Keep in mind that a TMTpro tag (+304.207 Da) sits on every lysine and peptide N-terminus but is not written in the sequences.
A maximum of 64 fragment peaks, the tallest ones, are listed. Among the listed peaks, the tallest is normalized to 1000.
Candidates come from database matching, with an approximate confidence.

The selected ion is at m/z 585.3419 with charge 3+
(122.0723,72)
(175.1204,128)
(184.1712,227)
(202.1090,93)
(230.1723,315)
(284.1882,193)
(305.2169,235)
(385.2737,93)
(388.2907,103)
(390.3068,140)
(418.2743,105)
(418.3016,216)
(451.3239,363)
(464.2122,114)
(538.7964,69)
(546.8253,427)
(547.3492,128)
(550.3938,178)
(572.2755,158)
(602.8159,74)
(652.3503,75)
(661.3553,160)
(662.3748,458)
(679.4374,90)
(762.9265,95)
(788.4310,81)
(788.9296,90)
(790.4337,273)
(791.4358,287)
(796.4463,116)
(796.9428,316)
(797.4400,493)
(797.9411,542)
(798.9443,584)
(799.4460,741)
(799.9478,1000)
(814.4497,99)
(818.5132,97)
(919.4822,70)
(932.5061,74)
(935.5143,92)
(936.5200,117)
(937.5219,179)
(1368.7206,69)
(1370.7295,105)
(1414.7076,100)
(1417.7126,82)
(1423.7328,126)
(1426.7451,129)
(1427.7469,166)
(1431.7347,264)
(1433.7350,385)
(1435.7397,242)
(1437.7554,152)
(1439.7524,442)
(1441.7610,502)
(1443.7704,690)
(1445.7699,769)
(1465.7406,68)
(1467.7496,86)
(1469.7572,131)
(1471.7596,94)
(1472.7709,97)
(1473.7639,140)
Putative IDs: {"IEDQEREVK": "99%"}
Theoretical neutral mass: 1752.9867 Da
Mass error: +9.8 ppm
Explained intensity: 20%
Bond coverage: 8 of 8
Stretches of unproven order: none
Peaks accounted for: cleaved tag = 305.2169, a1 = 390.3068, y4++ = 418.2743, b1 = 418.3016, y1 = 451.3239, y6++ = 546.8253, b2 = 547.3492, y2 = 550.3938, b7++ = 602.8159, b8++ = 652.3503, b3 = 662.3748, y3 = 679.4374, b4 = 790.4337, y4-NH3 = 818.5132, b5 = 919.4822

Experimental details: Sample from Mus musculus. Neocortex tissue fractions run on short gels, in-gel trypsin digestion, TMT 18-plex labelling, pooling, basic pH reverse phase fractionation, nano C18 LC-MS/MS (90 min gradient) in data-dependent HCD mode on an Orbitrap. Conditions of this sample: run type: fraction series; material: neocortex; fraction: basic pH fraction 42. The peptides result from digestion with trypsin. Note that the data were acquired on Orbitrap Exploris 480 with HCD fragmentation.